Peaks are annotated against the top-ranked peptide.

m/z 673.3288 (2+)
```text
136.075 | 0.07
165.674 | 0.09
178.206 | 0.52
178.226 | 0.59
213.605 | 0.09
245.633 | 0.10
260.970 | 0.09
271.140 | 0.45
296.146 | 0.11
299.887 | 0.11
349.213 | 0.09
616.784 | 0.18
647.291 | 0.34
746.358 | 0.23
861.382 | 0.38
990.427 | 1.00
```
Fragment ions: 616.784: y9(2+) | 647.291: y5 | 746.358: y6 | 861.382: y7 | 990.427: y8
Candidates:
* IK[GG]EDVGDNWR: near certain
Formula: C57H88N18O20
Calculated monoisotopic mass: 1344.6422 Da
Precursor mass error: +0.6 ppm
Explained intensity: 48%
Bonds covered: 5 of 9
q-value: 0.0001
Protein: Protein Hook homolog 1 (HOOK1, Q9UJC3)
Residues: 63-72
Protein's organism: Homo sapiens
Precursor neutral mass: 1344.643 Da

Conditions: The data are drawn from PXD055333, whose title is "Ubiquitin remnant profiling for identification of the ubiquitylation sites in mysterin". Organism of origin: Homo sapiens. Sample conditions: strain: HEK293T; material: cells; genotype: mysterin RING finger mutant (H4014N) overexpression; extract: K-ε-GG ubiquitin remnant peptide enrichment. Proteins were proteolysed with trypsin. The peptide ions were fragmented by HCD; the mass spectrometer was Orbitrap Fusion Lumos.